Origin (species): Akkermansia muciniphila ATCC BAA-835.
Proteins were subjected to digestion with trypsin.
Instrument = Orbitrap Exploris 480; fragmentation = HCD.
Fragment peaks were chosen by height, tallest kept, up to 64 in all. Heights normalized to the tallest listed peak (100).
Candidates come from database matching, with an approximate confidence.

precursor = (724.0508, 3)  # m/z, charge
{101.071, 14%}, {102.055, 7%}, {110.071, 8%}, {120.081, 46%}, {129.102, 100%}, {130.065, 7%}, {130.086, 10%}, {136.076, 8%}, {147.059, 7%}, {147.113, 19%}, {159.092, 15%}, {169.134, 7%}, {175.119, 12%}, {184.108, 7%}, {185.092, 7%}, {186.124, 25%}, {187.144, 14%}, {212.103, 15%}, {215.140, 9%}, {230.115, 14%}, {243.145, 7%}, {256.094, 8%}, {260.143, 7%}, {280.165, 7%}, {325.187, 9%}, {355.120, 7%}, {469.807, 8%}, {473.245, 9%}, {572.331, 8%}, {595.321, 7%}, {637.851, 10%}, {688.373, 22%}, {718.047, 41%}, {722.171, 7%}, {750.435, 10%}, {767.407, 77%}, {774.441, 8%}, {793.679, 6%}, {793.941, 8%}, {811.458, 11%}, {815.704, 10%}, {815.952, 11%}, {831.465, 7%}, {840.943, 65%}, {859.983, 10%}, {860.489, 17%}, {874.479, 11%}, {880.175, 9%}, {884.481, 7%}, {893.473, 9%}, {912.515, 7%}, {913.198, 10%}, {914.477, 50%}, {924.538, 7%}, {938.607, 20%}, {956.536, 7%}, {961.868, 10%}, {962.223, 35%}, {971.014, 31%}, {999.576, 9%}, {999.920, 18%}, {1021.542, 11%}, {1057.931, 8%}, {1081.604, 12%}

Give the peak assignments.
y1 (175.119) | y10++ (572.331) | y11++ (637.851) | y12++ (688.373) | y14++ (767.407) | y15++ (840.943) | y16++ (914.477) | y17++ (971.014) | y18++ (1021.542) | b2 (230.115) | b2-H2O (212.103) | b3-H2O (325.187) | b4-NH3 (473.245) | a1 (101.071) | parent-H2O+++ (718.047) | internal SP (185.092) | internal TL-CO (187.144) | internal TL (215.140) | E immonium (102.055) | F immonium (120.081)

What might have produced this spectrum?
QTLFFSATMSPEISRLVSR
Certainty: 99%